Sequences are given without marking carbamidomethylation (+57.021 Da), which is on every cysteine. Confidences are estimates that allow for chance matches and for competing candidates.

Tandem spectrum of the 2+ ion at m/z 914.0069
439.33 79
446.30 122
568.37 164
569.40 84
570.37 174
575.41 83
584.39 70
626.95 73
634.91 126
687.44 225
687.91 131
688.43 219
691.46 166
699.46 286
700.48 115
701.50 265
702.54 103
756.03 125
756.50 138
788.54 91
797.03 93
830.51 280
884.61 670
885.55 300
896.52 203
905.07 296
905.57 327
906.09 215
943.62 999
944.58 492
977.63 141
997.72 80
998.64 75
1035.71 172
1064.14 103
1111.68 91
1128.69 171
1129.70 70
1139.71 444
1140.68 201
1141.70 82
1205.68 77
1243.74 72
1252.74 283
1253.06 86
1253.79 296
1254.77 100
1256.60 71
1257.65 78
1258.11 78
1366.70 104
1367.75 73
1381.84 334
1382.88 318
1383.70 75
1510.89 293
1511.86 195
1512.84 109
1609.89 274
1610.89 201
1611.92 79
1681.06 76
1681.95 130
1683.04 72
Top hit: ISNIRDMLPVLEQ(+0.98)VAK [firm]
Mods: deamidation on Q13 | Theoretical neutral mass: 1825.9972 Da | Precursor mass error: +1.1 ppm | Explained intensity: 63% | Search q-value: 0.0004 | Organism: Acidithiobacillus caldus | Precursor neutral mass: 1825.999 Da
Peak labels: 446.30 y4, 570.37 b10^2, 575.41 y5, 584.39 b5, 626.95 b11^2, 688.43 y6, 691.46 b12^2 or y12-H2O^2, 699.46 b6, 756.03 b13^2, 830.51 b7, 884.61 y8, 885.55 y8+i, 905.07 precursor-H2O^2, 943.62 b8, 944.58 b8+i, 997.72 y9, 1111.68 y10-NH3 or a10, 1128.69 y10, 1129.70 y10+i, 1139.71 b10, 1140.68 b10+i, 1243.74 y11, 1252.74 b11, 1381.84 b12, 1382.88 b12+i, 1510.89 b13, 1511.86 b13+i, 1609.89 b14, 1610.89 b14+i, 1681.06 b15

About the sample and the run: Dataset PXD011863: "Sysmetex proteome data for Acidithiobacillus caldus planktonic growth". Sample source (organism): Acidithiobacillus caldus. Sample conditions: material: planktonic cells. The proteins underwent trypsin digestion. Acquisition instrument: LTQ Orbitrap Elite. Fragment tolerance: 0.5 m/z.